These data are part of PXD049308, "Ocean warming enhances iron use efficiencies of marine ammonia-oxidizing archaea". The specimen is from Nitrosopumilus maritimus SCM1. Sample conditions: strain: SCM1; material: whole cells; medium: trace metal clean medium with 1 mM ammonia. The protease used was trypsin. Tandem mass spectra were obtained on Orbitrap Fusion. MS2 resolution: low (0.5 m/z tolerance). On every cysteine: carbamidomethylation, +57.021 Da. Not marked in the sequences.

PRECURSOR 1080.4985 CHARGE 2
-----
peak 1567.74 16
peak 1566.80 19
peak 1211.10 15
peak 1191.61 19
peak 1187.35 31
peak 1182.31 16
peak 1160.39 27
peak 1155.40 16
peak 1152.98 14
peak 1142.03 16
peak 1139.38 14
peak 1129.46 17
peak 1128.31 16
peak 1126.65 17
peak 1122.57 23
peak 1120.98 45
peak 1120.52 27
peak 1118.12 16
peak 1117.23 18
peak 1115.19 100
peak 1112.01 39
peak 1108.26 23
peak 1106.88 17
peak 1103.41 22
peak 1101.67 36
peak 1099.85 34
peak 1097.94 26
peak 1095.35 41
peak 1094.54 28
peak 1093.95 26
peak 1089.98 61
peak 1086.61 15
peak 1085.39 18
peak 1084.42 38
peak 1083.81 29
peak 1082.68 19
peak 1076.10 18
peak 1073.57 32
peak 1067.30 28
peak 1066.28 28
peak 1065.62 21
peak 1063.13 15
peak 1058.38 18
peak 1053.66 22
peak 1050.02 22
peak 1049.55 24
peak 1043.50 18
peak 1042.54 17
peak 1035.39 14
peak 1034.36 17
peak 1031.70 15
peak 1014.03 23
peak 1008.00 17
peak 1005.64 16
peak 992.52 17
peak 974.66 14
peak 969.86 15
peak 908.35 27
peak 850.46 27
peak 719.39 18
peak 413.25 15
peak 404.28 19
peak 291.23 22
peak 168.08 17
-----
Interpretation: TDLTYDEMNQVMTDVLSGK
Match confidence: 90%
Elemental formula: C90H146N22O35S2
Matched intensity: 12%
Bond coverage: 6 of 18
Protein match: Anthranilate phosphoribosyltransferase (trpD, A9A298)
Position in protein: 13-31
Observed mass: 2158.982 Da
Peaks accounted for:
291.23	y(3)
404.28	y(4)
413.25	b(4)-H2O
719.39	y(7)
850.46	y(8)
1066.28	b(9)-NH3
1191.61	y(11)
1566.80	y(14)
1567.74	y(14) 13C